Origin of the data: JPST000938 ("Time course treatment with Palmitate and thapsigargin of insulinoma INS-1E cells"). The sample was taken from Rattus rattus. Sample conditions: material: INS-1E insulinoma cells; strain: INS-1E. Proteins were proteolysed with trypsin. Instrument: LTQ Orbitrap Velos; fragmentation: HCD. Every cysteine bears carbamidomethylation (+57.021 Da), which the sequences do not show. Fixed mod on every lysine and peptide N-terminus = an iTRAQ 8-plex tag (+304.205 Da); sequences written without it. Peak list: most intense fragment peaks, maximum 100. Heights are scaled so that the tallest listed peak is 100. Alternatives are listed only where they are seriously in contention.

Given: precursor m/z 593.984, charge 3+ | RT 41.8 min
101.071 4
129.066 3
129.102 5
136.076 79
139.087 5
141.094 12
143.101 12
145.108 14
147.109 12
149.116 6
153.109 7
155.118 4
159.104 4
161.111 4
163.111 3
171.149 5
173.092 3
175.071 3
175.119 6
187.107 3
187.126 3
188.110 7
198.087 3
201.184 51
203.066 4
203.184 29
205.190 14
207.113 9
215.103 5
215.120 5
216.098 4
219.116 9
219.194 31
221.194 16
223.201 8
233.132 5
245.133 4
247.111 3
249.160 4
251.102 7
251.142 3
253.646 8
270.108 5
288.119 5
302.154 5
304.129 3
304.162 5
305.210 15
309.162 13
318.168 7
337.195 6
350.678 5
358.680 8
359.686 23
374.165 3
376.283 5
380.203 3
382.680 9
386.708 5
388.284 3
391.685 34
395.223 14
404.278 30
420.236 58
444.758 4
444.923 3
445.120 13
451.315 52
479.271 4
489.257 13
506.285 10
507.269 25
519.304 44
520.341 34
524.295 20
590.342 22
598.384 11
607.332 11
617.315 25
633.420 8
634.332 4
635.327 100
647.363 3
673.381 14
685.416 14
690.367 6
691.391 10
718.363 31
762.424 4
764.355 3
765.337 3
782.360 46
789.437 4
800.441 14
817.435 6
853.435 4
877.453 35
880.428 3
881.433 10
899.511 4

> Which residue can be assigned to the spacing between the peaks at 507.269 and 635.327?
Gap: 128.058 | Match: glutamine (Q) | Residue mass: 128.059

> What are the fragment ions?
451.315 -> y1 +K | 598.384 -> y2 +F | 685.416 -> y3 +S | 800.441 -> y4 +D | 899.511 -> y5 +V | 420.236 -> b1 +D | 507.269 -> b2 +S | 635.327 -> b3 +Q | 782.360 -> b4 +M[Oxidation] | 881.433 -> b5 +V | 489.257 -> b2-H2O | 617.315 -> b3-H2O | 718.363 -> b4-CH4SO | 764.355 -> b4-H2O | 765.337 -> b4-NH3 | 817.435 -> b5-CH4SO | 479.271 -> a2 | 607.332 -> a3 | 853.435 -> a5 | 101.071 -> immonium Q | 305.210 -> tag ion

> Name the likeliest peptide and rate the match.
DSQM[Oxidation]VVDSFK (0.99)